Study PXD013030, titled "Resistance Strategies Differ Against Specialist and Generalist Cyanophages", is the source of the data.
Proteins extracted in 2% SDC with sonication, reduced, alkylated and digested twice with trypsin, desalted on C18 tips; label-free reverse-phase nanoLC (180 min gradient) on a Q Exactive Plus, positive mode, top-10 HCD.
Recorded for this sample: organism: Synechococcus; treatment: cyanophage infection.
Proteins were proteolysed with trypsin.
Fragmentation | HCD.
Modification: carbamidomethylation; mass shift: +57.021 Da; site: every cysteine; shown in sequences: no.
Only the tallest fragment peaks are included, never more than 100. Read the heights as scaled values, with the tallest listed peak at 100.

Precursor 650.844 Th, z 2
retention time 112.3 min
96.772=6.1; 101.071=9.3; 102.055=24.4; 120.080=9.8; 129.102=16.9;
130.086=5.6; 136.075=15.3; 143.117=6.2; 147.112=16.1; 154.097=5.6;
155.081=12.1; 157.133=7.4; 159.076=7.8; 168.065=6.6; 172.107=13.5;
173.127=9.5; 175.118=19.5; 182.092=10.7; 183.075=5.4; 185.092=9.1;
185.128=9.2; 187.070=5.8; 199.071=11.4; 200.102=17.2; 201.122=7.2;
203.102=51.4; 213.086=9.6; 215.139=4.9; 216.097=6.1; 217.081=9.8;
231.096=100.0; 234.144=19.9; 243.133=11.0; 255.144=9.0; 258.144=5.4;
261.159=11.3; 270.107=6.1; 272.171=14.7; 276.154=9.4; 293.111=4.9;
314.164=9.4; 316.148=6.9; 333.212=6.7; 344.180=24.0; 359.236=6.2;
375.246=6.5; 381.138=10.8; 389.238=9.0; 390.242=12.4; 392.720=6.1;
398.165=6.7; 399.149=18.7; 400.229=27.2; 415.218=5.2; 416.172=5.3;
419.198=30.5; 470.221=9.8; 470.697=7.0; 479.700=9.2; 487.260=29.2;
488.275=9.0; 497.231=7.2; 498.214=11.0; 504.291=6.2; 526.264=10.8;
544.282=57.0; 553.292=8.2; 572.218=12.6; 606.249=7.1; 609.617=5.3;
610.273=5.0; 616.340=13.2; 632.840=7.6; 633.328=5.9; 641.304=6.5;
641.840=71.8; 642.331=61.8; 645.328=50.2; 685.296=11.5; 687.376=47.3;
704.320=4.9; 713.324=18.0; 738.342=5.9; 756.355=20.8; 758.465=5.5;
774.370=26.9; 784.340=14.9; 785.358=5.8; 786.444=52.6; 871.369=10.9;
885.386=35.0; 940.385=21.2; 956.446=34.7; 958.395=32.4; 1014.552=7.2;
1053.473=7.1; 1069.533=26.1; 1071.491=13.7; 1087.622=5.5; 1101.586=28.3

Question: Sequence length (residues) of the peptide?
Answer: Residues: 12.

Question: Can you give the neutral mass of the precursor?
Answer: First m/z − 1.00728, then × 2: 1299.673 Da.

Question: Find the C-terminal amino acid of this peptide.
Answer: It is arginine (R).

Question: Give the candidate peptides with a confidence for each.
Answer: QASEVVAQEALR
Confidence: near certain, 99%

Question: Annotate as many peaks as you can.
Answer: 101.071 a1, 102.055 imm(E), 172.107 a2, 175.118 y1, 182.092 b2-H2O, 183.075 b2-NH3, 200.102 b2, 270.107 b3-NH3, 316.148 internal SEV, 359.236 y3, 398.165 b4-H2O, 399.149 b4-NH3, 415.218 internal SEVV, 416.172 b4, 497.231 b5-H2O, 498.214 b5-NH3, 616.340 y5, 641.840 prec-H2O 2+, 642.331 prec-NH3 2+, 687.376 y6, 786.444 y7, 1014.552 y9, 1101.586 y10

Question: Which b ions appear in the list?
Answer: b2 and b4.

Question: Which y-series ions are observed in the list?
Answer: y1, y3, y5, y6, y7, y9 and y10.

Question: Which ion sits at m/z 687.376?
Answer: m/z 687.376: y6, the last 6 residues (AQEALR), charge 1+.